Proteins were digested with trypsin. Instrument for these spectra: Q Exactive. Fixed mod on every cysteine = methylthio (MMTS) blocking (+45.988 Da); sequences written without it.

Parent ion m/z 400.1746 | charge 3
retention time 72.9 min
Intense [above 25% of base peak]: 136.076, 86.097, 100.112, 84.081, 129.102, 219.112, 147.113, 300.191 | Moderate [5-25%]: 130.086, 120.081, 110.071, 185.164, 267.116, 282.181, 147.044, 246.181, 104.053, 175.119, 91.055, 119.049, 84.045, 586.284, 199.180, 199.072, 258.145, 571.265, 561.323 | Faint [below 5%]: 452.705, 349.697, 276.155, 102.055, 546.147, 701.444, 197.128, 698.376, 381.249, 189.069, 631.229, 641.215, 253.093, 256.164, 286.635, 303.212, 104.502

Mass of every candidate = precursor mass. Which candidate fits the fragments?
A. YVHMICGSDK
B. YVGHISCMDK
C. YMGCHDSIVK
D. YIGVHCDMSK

The answer is C. Matches (b and y ions) = 1 for A, 1 for B, 6 for C and 1 for D.

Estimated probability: 0.95
Explained peaks: 84.081 imm K-NH3; 86.097 imm L/I; 104.053 imm M; 110.071 imm H; 129.102 y1-H2O; 130.086 y1-NH3; 136.076 imm Y; 147.113 y1; 189.069 int. MG; 246.181 y2; 253.093 int. HD; 267.116 a2; 282.181 int. SIV-H2O; 300.191 int. SIV; 349.697 y6++; 452.705 y8++; 561.323 y5; 698.376 y6